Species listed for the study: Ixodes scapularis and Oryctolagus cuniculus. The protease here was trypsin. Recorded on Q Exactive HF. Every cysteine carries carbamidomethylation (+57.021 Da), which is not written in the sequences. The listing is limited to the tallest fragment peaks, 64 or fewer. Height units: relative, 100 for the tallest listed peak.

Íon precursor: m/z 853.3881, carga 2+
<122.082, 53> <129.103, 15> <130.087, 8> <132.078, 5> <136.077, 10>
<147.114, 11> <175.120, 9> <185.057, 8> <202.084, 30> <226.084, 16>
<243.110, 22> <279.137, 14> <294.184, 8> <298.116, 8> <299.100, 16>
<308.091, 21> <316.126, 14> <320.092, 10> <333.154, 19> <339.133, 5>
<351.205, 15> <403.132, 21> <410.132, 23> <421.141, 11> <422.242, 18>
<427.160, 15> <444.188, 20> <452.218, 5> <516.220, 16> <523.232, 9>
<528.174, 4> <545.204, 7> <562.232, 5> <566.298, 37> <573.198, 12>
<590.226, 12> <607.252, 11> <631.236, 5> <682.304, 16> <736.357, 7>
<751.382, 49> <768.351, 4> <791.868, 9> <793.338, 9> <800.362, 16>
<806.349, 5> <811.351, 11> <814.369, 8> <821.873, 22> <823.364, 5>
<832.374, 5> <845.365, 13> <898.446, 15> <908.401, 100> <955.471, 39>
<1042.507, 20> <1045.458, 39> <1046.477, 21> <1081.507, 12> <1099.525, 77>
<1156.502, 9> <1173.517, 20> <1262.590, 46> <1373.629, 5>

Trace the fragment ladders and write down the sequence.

The precursor is at m/z 853.3881, its charge is 2+, and its neutral mass is 1704.762 Da.

The y ladder begins at 19.018 (water plus a proton) and is read from the C-terminus:
y1 147.114: +128.096 = K
y2 294.184: +147.070 = F
y3 351.205: +57.021 = G
y4 422.242: +71.037 = A
y6 566.298: +144.056 = possibly G + S (order not shown)
y8 751.382: +185.084 = possibly A + N, or G + Q (order not shown)
y9 898.446: +147.064 = F
y10 955.471: +57.025 = G
y11 1042.507: +87.036 = S
y12 1099.525: +57.018 = G
y13 1262.590: +163.065 = Y
Beyond the last y ion, up to the whole peptide (MH+): 443.18 = a gap of unknown composition

b fragments, read from the N-terminus, starting with one proton (1.007):
b2 202.084: +201.077 = possibly N + S (order not shown)
b3 316.126: +114.042 = N
b4 444.188: +128.062 = Q
b5 607.252: +163.064 = Y

Result: <201.077>NQYGSGF<185.084><144.056>AGFK, incomplete where a mass is shown.

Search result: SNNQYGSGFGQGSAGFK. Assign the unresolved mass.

201.077 Da is SN, whose residues add up to 201.075.
185.084 Da is GQ, whose residues add up to 185.080.
144.056 Da is GS, whose residues add up to 144.053.
The whole peptide comes to 1704.749 Da, against 1704.762 measured.

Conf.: 99%
What each peak is:
147.114: y1
294.184: y2
351.205: y3
422.242: y4
566.298: y6
751.382: y8
898.446: y9
955.471: y10
1042.507: y11
1099.525: y12
1262.590: y13
202.084: b2
316.126: b3
444.188: b4
607.252: b5
129.103: y1-H2O
130.087: y1-NH3
1081.507: y12-H2O
1373.629: y14-NH3
185.057: b2-NH3
298.116: b3-H2O
299.100: b3-NH3
427.160: b4-NH3
590.226: b5-NH3
243.110: internal NQ
136.077: immonium Y